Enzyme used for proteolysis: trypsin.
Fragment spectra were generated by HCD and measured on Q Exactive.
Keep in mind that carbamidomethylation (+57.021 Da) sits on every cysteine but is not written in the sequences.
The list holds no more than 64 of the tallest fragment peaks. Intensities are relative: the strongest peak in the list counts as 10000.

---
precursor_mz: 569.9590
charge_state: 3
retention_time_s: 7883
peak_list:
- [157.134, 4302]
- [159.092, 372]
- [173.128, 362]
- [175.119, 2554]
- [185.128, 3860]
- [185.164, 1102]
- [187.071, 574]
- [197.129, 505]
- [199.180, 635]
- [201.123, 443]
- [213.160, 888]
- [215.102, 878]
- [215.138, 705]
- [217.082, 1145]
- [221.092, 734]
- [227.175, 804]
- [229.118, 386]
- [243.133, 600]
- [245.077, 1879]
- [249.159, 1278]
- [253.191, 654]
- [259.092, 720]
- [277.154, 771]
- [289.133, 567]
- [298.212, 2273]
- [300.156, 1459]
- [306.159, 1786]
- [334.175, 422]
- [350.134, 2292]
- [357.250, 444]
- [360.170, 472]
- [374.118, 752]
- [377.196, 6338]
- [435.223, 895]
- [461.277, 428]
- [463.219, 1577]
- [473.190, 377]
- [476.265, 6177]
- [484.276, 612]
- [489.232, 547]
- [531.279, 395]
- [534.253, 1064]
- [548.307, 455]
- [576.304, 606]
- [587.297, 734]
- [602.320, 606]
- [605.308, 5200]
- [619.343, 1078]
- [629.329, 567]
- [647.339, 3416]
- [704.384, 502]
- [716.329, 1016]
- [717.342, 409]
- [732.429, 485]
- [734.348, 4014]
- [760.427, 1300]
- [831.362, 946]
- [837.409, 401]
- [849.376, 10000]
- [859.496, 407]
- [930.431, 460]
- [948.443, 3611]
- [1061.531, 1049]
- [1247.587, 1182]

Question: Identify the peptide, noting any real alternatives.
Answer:
1. ALLYGEIVDEEVAMR (confidence 99%)

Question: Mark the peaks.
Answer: 157.13 -> a2 | 175.12 -> y1 | 185.13 -> b2 | 185.16 -> int IV-CO | 187.07 -> int GE | 199.18 -> int LL-CO | 201.12 -> int EV-CO | 213.16 -> int IV | 215.10 -> int VD | 215.14 -> int EI-CO | 217.08 -> int DE-CO | 221.09 -> int YG | 227.18 -> int LL | 229.12 -> int EV | 243.13 -> int EI | 245.08 -> int DE | 249.16 -> int LY-CO | 259.09 -> int EE | 277.15 -> int LY | 289.13 -> y2-NH3 | 298.21 -> b3 | 300.16 -> int GEI | 306.16 -> y2 | 334.18 -> int LYG | 350.13 -> int YGE | 360.17 -> y3-NH3 | 374.12 -> int DEE | 377.20 -> y3 | 461.28 -> b4 | 463.22 -> int LYGE | 473.19 -> int VDEE | 476.27 -> y4 | 587.30 -> y5-H2O | 605.31 -> y5 | 619.34 -> a6 | 629.33 -> b6-H2O | 647.34 -> b6 | 732.43 -> a7 | 734.35 -> y6 | 760.43 -> b7 | 831.36 -> y7-H2O | 849.38 -> y7 | 859.50 -> b8 | 930.43 -> y8-H2O | 948.44 -> y8 | 1061.53 -> y9 | 1247.59 -> y11

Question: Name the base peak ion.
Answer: The signal at m/z 849.376 corresponds to y7, namely the last 7 residues (DEEVAMR), charge 1+.

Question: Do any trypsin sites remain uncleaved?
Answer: Zero missed sites.

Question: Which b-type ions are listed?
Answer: b2, b3, b4, b6, b7 and b8.

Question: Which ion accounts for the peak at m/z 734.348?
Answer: The peak at m/z 734.348 is assigned to y6, which represents the last 6 residues (EEVAMR), charge 1+.